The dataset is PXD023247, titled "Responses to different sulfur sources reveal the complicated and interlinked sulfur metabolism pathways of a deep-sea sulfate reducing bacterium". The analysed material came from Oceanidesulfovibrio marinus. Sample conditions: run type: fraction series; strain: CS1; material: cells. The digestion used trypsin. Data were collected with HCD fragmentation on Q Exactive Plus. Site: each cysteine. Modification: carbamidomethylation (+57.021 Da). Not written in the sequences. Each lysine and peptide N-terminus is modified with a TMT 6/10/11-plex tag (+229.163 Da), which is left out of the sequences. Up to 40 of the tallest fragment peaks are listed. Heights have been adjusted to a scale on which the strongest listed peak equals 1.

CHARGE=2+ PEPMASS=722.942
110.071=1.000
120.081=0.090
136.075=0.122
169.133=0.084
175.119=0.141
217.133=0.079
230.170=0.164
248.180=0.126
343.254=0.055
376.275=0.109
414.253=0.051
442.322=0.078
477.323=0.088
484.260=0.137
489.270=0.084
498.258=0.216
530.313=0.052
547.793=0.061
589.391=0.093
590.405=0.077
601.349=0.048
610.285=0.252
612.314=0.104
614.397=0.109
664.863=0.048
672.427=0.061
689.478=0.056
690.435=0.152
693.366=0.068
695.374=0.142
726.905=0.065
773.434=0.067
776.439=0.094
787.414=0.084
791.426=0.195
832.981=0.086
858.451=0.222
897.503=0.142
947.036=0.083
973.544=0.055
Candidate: MQPALLWK
Conf.: uncertain, 55%
Other possibilities: something unlisted [uncertain, 45%]
Observed mass: 1443.869 Da
Ions assigned: 230.170 tag ion | 376.275 y1 | 489.270 b2